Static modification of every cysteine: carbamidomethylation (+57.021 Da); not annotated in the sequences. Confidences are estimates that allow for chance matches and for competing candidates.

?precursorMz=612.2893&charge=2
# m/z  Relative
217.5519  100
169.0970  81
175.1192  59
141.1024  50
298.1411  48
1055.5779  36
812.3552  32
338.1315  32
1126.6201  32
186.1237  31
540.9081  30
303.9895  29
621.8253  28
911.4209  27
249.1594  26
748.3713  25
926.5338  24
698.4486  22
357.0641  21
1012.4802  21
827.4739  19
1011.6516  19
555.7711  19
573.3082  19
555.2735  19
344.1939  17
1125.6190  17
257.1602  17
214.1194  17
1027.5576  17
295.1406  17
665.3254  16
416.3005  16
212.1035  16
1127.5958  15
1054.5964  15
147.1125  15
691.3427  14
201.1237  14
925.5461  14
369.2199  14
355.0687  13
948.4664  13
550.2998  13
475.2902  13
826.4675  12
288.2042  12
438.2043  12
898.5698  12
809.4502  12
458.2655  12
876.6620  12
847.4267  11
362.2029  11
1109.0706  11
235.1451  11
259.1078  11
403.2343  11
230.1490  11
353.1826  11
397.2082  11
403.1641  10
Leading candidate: NPTVM[Oxidation]DFLDR (0.99)
PTMs: oxidation on M5; Formula: C52H82N14O18S; Theoretical neutral mass: 1222.5652 Da; Mass error: -1.0 ppm; Intensity explained: 19%; Bond coverage: 8 of 9; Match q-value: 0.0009; Taxon: Danio rerio; Order not fixed by the main ion series: L8-D9
Marked peaks: y1 at 175.12, y3 at 403.23, y4 at 550.30, y5 at 665.33, y6 at 812.36, y7 at 911.42, y8 at 1012.48, y9(2+) at 555.27, b2 at 212.10, b3-H2O at 295.14, y9(2+) iso1 at 555.77

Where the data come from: Organism(s): Danio rerio. Sample conditions: material: photoreceptor outer segments (retina); genotype: wild type sibling; time: adult, 5 months; extract: sucrose gradient enriched outer segments. Enzyme used for proteolysis: trypsin. MS/MS on Q Exactive HF, fragmentation by HCD.